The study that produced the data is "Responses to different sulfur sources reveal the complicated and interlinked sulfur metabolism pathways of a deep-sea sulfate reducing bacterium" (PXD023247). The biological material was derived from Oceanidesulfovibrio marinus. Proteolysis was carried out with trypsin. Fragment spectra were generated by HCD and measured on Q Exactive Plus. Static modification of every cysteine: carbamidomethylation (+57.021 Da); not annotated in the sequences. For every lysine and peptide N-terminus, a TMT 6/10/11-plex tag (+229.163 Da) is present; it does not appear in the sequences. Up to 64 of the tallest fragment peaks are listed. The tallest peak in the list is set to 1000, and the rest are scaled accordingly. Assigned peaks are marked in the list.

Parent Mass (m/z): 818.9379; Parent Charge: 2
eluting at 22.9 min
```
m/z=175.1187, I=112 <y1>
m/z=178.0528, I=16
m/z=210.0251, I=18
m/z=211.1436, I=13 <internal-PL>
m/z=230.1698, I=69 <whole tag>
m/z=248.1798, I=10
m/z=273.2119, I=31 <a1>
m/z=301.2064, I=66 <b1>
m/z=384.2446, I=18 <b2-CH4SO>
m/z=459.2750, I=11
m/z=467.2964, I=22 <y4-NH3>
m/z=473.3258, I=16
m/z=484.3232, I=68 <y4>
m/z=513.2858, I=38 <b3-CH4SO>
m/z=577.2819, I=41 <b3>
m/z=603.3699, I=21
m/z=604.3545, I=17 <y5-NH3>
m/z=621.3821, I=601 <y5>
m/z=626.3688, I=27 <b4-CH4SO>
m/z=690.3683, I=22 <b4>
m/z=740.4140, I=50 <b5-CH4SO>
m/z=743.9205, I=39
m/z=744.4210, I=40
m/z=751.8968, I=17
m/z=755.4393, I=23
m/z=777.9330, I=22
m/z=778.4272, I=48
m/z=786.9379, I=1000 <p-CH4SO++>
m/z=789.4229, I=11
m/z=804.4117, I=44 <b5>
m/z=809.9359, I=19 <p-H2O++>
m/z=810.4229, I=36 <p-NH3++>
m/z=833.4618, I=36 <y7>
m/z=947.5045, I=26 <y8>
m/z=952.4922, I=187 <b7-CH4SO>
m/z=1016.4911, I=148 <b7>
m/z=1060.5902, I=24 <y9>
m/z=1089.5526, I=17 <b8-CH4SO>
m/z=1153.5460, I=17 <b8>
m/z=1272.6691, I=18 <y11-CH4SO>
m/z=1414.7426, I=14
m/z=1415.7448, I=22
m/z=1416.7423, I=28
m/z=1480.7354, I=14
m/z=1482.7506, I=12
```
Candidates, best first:
* AM[+15.9949]ELNPDHPLVR (confidence 0.99)
Modifications: oxidation on M2; Theoretical neutral mass: 1635.8606 Da; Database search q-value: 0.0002; Protein's organism: Oceanidesulfovibrio marinus; Observed mass: 1635.861 Da; Residues the ladder does not order: M2-E3, P6-D7, P9-V11